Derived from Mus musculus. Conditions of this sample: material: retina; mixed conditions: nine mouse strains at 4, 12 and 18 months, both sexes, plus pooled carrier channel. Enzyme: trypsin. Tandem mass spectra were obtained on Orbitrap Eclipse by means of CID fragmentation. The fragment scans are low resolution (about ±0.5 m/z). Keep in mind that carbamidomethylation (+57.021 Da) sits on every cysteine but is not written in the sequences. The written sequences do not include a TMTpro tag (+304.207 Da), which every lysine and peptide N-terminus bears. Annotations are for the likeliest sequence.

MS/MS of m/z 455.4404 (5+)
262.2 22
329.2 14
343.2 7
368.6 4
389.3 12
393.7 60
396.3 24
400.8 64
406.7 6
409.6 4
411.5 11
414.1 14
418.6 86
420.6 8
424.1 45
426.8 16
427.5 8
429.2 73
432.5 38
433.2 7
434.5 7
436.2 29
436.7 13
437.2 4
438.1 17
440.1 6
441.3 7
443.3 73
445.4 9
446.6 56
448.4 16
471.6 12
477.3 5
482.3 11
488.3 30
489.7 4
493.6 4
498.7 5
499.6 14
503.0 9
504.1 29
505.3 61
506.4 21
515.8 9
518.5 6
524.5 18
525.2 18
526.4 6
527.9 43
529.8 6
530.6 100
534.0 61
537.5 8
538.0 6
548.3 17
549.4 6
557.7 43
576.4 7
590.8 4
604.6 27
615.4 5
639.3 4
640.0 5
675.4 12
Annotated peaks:
mz,ion
262.2,y2
505.3,y4
675.4,y6
406.7,y7^2
530.6,y11^3
548.3,b2
534.0,b8^3
557.7,b9^3
488.3,b7^3 or y4-NH3
506.4,y4+i
549.4,b2+i
Best match: QDHCKPSHAVNESR
Confidence: probable, 95%
PTMs: only the fixed ones | Chemical formula: C82[13C]14H155N27[15N]4O30S | Bonds covered: 7 of 13 | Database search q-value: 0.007 | Protein match: N-terminal EF-hand calcium-binding protein 2 (Necab2, Q91ZP9) | Location: 203-216 | Observed mass: 2272.166 Da